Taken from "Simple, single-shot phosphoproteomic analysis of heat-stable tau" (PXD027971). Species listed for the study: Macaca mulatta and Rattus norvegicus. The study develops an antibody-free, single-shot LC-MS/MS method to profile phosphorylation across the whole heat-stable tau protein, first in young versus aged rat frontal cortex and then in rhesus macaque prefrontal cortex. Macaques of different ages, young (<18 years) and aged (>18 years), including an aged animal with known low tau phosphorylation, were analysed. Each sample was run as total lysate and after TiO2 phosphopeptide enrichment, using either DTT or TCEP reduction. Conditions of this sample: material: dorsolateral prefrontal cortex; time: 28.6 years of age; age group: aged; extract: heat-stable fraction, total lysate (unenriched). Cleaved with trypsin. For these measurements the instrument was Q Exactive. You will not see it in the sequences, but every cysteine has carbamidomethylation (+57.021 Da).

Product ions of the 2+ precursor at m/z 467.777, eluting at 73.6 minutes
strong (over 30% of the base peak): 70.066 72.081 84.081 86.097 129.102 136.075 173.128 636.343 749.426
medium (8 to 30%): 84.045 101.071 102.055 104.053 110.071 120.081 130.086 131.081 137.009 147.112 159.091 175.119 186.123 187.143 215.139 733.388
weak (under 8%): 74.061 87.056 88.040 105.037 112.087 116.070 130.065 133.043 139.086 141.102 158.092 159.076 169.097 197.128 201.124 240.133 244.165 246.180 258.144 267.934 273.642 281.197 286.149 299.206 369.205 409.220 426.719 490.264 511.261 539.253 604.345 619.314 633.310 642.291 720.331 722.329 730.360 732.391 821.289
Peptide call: GKLGQYIR
Est. probability: 85%
Chemical formula: C42H71N13O11; Calculated mass: 933.5396 Da; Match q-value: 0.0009; Source protein: Na(+)/H(+) exchange regulatory cofactor NHE-RF1 (NHERF1, F6TPX1); Taxon: Macaca mulatta; Order taken from the database: G1-K2, G4-I7
What each peak is:
* 84.045 = immonium Q-NH3
* 84.081 = immonium K-NH3
* 86.097 = immonium L/I
* 101.071 = immonium Q
* 112.087 = immonium R-NH3
* 136.075 = immonium Y
* 158.092 = y1-NH3
* 169.097 = b2-NH3
* 175.119 = y1
* 186.123 = b2
* 281.197 = b3-H2O
* 299.206 = b3
* 619.314 = y5-NH3
* 636.343 = y5
* 749.426 = y6